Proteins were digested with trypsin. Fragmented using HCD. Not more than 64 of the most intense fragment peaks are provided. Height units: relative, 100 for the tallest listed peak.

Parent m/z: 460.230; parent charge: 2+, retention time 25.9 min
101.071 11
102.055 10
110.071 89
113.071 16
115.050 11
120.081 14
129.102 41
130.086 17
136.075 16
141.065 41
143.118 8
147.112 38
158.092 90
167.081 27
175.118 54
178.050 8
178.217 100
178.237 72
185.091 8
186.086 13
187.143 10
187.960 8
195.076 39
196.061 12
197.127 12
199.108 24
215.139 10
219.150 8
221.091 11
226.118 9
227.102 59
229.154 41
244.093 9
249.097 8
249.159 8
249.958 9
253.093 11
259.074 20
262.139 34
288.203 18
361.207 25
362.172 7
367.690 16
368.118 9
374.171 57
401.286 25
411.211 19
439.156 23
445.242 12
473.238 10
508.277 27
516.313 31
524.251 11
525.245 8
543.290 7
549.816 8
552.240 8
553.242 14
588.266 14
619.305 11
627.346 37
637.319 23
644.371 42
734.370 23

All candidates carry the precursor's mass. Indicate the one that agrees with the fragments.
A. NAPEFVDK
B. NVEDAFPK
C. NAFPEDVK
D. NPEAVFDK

NAPEFVDK, labeled A.

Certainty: 99%
Fragment assignments: imm. E at 102.055, imm. F at 120.081, y1-H2O at 129.102, y1-NH3 at 130.086, y1 at 147.112, a2 at 158.092, b2 at 186.086, y2 at 262.139, y3 at 361.207, int. FVD at 362.172, y6^2 at 367.690, int. PEF at 374.171, int. PEFV at 473.238, y4 at 508.277, int. PEFVD at 588.266, y5-H2O at 619.305, y5 at 637.319, y6 at 734.370